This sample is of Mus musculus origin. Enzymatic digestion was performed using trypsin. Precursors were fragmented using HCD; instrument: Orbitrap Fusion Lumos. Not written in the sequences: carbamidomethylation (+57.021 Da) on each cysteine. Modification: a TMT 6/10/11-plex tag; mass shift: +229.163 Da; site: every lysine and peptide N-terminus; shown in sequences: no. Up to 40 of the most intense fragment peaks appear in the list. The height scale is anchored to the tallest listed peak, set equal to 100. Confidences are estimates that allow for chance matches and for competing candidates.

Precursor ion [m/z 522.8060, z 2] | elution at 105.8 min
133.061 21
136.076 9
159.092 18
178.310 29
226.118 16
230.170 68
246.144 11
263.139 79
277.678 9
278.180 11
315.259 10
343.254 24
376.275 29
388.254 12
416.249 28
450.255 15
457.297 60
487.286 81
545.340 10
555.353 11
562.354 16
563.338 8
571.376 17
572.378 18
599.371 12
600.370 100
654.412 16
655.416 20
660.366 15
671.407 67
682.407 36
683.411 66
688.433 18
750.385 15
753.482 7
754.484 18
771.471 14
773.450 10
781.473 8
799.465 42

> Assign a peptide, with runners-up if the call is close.
  WAIAQLN (very strong)

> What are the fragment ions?
mz,ion
133.061,y1
159.092,imm(W)
230.170,whole tag
246.144,y2
388.254,a1
416.249,b1
487.286,b2
572.378,a3
600.370,b3
671.407,b4
771.471,a5
799.465,b5